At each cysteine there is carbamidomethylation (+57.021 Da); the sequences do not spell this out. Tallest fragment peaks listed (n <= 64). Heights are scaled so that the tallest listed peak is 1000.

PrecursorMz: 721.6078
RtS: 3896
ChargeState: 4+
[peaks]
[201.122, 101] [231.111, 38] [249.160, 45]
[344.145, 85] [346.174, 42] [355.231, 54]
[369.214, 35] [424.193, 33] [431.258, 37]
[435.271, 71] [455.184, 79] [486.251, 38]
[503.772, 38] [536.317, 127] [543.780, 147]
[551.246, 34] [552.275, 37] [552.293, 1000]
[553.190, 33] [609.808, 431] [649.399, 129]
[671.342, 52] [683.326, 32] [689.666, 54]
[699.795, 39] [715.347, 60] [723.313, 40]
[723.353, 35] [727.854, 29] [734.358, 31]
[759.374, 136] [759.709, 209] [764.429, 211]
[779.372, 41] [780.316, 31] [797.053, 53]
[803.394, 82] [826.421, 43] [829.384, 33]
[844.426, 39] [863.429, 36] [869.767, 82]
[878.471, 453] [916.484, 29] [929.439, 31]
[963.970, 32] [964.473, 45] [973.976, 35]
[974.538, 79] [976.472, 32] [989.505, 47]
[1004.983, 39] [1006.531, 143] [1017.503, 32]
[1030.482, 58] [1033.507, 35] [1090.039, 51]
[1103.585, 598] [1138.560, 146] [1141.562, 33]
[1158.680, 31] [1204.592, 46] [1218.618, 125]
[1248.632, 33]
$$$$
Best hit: YLSIMPLGTIHCIFHATGHHYTWK
Confidence in the match: 90%
PTMs: only the fixed ones
Monoisotopic mass: 2882.4149 Da
Mass error: -4.4 ppm
From protein: Oxysterol-binding protein 1 (OSBP, P22059)
Position in protein: 553-576
Order not fixed by the main ion series: Y1-L2, S3-M5, T9-H11, C12-H19, H20-K24
Marked peaks:
759.709	y(19)+++ iso1
1138.560	y(19)++
759.374	y(19)+++
869.767	y(22)+++
1090.039	y(18)++
249.160	a(2)
346.174	b(3)-H2O
1004.983	y(16)++
1033.507	y(17)++
829.384	y(13)++
734.358	y(5)

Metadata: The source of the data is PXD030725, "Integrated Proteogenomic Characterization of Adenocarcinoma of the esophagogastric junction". The sample comes from Homo sapiens. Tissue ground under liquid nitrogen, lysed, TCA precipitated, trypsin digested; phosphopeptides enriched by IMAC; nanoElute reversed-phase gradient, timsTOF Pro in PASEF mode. The sample: material: esophagogastric junction tissue. Proteolysis: trypsin.